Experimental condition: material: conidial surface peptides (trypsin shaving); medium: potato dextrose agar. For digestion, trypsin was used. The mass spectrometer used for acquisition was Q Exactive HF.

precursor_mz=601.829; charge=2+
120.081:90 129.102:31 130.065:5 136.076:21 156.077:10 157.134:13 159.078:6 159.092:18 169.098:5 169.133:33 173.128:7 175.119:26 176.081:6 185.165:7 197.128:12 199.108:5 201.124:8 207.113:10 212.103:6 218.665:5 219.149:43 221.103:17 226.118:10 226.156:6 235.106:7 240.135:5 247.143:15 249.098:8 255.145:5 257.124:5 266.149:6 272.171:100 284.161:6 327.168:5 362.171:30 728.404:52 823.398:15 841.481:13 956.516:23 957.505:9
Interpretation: FVDLPQTQVR [90%]
Modifications: none
Theoretical neutral mass: 1201.6455 Da
Intensity explained: 44%
Bond coverage: 4 of 9
Neutral mass: 1201.643 Da
Order not fixed by the main ion series: F1-V2, P5-V9
Interpreted peaks: y1 at 175.119; y6 at 728.404; y7 at 841.481; y8 at 956.516; b2 at 247.143; b3 at 362.171; a2 at 219.149; int PQ at 226.118; int PQT at 327.168; immonium F at 120.081